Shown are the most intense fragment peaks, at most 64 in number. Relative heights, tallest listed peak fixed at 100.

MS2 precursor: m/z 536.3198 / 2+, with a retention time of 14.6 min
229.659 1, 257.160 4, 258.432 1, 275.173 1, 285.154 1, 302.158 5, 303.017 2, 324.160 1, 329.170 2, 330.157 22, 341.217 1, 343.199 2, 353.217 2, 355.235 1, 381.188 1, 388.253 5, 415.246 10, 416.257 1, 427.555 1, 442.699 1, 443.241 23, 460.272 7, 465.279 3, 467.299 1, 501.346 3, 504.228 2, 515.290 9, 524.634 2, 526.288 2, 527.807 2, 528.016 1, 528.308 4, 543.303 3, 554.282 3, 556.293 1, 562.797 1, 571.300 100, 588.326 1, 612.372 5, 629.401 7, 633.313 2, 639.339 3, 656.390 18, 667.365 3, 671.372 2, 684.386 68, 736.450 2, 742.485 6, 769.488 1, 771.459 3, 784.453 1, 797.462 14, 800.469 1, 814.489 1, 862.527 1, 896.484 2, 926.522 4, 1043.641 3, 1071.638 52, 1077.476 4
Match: QSARAGLIQK (85%)
Modifications: none
Precursor error: +5.0 ppm
Matched intensity: 72%
Bonds covered: 4 of 9
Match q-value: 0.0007
Protein: Uncharacterized protein C5orf47 (C5orf47, Q569G3)
Position in protein: 104-113
Neutral mass: 1070.625 Da
Order not fixed by the main ion series: Q1-R4, A5-G6, Q9-K10
Interpreted peaks: y2 (275.173) | internal LIQ (355.235) | y3 (388.253) | a4 (415.246) | b4 (443.241) | y4 (501.346) | precursor-NH3²⁺ (527.807) | a6 (543.303) | b6-NH3 (554.282) | b6 (571.300) | y6-NH3 (612.372) | y6 (629.401) | a7 (656.390) | b7-NH3 (667.365) | b7 (684.386) | b8 (797.462) | precursor (1071.638)

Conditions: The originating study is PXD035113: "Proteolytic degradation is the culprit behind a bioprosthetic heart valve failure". The origin of the sample is Homo sapiens. Digestion enzyme: trypsin. For these measurements the instrument was maXis.